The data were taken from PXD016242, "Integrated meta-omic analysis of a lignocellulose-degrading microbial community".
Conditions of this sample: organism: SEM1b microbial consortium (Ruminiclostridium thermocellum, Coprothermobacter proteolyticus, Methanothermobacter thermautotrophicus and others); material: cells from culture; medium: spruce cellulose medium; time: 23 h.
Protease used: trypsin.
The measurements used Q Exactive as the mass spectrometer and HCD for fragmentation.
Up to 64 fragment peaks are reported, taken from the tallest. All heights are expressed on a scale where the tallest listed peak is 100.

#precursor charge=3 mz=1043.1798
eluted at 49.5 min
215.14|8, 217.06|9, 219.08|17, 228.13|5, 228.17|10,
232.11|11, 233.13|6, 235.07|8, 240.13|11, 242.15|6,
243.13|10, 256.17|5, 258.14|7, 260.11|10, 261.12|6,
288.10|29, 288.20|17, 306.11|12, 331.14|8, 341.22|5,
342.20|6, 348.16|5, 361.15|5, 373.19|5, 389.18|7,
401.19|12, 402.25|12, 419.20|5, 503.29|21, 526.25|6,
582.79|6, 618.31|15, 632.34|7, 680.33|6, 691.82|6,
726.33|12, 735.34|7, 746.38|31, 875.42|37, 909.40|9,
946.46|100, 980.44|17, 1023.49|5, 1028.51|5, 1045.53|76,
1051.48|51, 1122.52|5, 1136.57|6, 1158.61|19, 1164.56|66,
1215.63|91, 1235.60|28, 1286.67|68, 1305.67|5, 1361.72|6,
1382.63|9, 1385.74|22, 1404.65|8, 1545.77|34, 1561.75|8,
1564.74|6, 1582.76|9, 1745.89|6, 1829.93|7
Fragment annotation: y2 288.20 | y3 402.25 | y4 503.29 | y5 632.34 | y6 746.38 | y7 875.42 | y8 946.46 | y9 1045.53 | y10 1158.61 | y11 1215.63 | y12 1286.67 | y13 1385.74 | y14 1545.77 | y16 1745.89 | b3 258.14 | b7 680.33 | b9 909.40 | b10 980.44 | b11 1051.48 | b11(2+) 526.25 | b12 1164.56 | b12(2+) 582.79 | b13 1235.60 | b13(2+) 618.31 | b14 1382.63 | b14(2+) 691.82 | b15(2+) 735.34 | b16 1582.76 | y9-17 1028.51 | b3-18 240.13 | b8-17(2+) 389.18 | b15-18(2+) 726.33 | b16-18 1564.74 | a11 1023.49 | a12 1136.57 | M(+15.99)S-18 internal 217.06 | AM(+15.99) internal 219.08 | NI internal 228.13 | C(+57.02)V-28 internal 232.11 | M(+15.99)S internal 235.07 | AGL internal 242.15 | AAI internal 256.17 | C(+57.02)V internal 260.11 | AM(+15.99)S-18 internal 288.10 | AM(+15.99)S internal 306.11 | C(+57.02)VA internal 331.14 | VAGL internal 341.22 | M(+15.99)SL internal 348.16 | SLC(+57.02) internal 361.15 | LC(+57.02)V internal 373.19 | IAM(+15.99)S internal 419.20
Best match: GTVVEGHNDAAIAM(+15.99)SLC(+57.02)VAGLVAENETNIR
Probability correct: 99%
Modified residues: oxidation on M14 and carbamidomethylation on C17
Chemical formula: C129H215N39O47S2
Theoretical neutral mass: 3126.5074 Da
Mass error: +3.3 ppm
Share of listed intensity explained: 91%
Protein: 3-phosphoshikimate 1-carboxyvinyltransferase (aroA, A3DGD9)
Residues the ladder does not order: G1-V3, V4-H7, N8-D9, I29-R30